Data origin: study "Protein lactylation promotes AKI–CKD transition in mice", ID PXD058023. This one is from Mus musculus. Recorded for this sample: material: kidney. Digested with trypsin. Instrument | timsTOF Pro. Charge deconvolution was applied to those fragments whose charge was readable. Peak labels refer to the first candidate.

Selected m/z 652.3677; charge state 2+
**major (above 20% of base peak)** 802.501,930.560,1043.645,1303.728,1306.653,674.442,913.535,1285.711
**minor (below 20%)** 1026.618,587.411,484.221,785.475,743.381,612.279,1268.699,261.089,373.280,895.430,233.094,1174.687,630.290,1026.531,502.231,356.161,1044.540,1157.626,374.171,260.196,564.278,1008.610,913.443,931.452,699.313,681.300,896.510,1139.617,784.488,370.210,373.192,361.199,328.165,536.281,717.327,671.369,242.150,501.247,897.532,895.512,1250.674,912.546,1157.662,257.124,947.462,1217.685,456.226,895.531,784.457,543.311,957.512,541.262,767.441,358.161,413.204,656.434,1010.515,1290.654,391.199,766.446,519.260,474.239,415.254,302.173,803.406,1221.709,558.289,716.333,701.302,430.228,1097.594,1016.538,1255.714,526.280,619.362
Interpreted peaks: 802.501 (y6) | 930.560 (y7) | 1043.645 (y8) | 1303.728 (parent) | 674.442 (y5) | 913.535 (y7-17) | 1026.618 (y8-17) | 587.411 (y4) | 484.221 (b4-18) | 785.475 (y6-17) | 612.279 (b5-18) | 261.089 (b2) | 373.280 (y3) | 233.094 (a2) | 1174.687 (y9) | 630.290 (b5) | 1026.531 (b8-18) | 502.231 (b4) | 356.161 (b3-18) | 1044.540 (b8) | 1157.626 (b9) | 374.171 (b3) | 260.196 (y2) | 913.443 (b7-18) | 931.452 (b7) | 699.313 (b6-18) | 1139.617 (b9-18) | 784.488 (y6-18) | 370.210 (int. LQQ) | 373.192 (int. MLQ) | 717.327 (b6) | 242.150 (int. LQ) | 501.247 (int. MLQQ) | 912.546 (y7-18) | 1157.662 (y9-17) | 257.124 (int. QQ) | 543.311 (int. QSK(+86.04)I) | 656.434 (y5-18) | 474.239 (a4) | 415.254 (int. SK(+86.04)I) | 558.289 (int. QQSK(+86.04)) | 430.228 (int. QSK(+86.04)) | 1016.538 (a8)
Match: EMLQQSK(+86.04)ILK
Estimated confidence: high, 90%
Modifications: hydroxyisobutyrylation on K7
Theoretical neutral mass: 1302.7217 Da
Precursor mass error: -0.7 ppm
Cleavages seen: 9 of 9
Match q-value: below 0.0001
Observed mass: 1302.721 Da
Residues the ladder does not order: none